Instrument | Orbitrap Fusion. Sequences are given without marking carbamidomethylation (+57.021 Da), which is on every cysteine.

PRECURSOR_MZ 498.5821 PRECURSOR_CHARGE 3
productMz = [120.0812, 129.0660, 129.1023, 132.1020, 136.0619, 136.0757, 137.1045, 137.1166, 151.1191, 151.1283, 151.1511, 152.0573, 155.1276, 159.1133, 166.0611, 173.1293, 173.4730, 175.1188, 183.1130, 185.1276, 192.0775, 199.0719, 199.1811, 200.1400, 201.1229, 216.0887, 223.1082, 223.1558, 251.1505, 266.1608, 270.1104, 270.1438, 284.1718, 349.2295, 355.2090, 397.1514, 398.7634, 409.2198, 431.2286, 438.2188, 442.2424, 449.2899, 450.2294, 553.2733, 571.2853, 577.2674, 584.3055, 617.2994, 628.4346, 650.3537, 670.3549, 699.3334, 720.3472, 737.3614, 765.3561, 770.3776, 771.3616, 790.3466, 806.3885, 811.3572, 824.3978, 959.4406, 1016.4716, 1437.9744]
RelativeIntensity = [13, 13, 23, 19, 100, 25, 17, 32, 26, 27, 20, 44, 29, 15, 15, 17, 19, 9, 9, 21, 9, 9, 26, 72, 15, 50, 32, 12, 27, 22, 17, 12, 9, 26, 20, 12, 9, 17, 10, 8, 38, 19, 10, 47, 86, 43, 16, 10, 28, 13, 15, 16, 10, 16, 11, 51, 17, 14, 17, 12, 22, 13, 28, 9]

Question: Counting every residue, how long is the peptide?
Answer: The peptide has 14 residues.

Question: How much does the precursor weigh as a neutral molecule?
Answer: The value is 1492.724 Da, the product of (m/z − 1.00728) and 3.

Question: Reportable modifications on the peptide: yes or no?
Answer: Yes - a heavy SILAC label on K14.

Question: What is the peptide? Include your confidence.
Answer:
  NIIHGSDSVESAEK(+8.01), 0.99

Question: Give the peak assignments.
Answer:
* 137.12 = y_1-H2O
* 155.13 = y_1
* 200.14 = a_2
* 266.16 = y_2-H2O
* 284.17 = y_2
* 355.21 = y_3
* 397.15 = int. HGSD
* 442.24 = y_4
* 553.27 = y_5-H2O
* 571.29 = y_5
* 577.27 = y_11^2
* 670.35 = y_6
* 737.36 = b_7
* 806.39 = b_8-H2O
* 824.40 = b_8
* 959.44 = y_9
* 1016.47 = y_10